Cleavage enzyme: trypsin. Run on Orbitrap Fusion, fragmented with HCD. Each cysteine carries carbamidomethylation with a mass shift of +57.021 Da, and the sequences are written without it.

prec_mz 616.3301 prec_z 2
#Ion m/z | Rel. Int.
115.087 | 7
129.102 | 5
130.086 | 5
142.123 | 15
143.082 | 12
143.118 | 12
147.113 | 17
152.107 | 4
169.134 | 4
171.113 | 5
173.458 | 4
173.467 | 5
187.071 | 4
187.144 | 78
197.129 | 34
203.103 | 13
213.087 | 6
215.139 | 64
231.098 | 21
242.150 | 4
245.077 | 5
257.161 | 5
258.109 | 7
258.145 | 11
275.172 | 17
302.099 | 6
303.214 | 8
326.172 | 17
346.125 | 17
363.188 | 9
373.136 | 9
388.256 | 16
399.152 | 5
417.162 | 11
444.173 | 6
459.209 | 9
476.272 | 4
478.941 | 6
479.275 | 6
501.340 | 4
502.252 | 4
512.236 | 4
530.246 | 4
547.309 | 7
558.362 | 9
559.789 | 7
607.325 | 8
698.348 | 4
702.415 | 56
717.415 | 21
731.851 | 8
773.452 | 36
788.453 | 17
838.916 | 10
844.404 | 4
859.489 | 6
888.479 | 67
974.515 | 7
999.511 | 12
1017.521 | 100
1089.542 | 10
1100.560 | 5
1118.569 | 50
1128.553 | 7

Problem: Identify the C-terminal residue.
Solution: Lysine [K].

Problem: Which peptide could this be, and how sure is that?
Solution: ITEDASGGLLQK (confidence 99%)

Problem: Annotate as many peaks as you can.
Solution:
147.113: y1 +K
275.172: y2 +Q
388.256: y3 +L
501.340: y4 +L
558.362: y5 +G
702.415: y7 +SG
773.452: y8 +A
888.479: y9 +D
1017.521: y10 +E
1118.569: y11 +T
559.789: y11++
215.139: b2 +IT
459.209: b4 +ED
530.246: b5 +A
844.404: b9
129.102: y1-H2O
130.086: y1-NH3
257.161: y2-H2O
258.145: y2-NH3
999.511: y10-H2O
1100.560: y11-H2O
197.129: b2-H2O
326.172: b3-H2O
512.236: b5-H2O
187.144: a2
502.252: a5
607.325: p-H2O++
143.118: GL-CO internal
171.113: GL internal
187.071: DA internal
203.103: TE-CO internal
213.087: TE-H2O internal
231.098: TE internal
242.150: LQ internal
245.077: ED internal
346.125: TED internal
417.162: TEDA internal
Likely co-fragmented peptide: AADDAAGLAISEK [z=2] - b2 143.082, b3 258.109, y3 363.188, b4 373.136, b5 444.173, y4 476.272, y5 547.309, y7 717.415, y8 788.453, y9 859.489, y10 974.515, y11 1089.542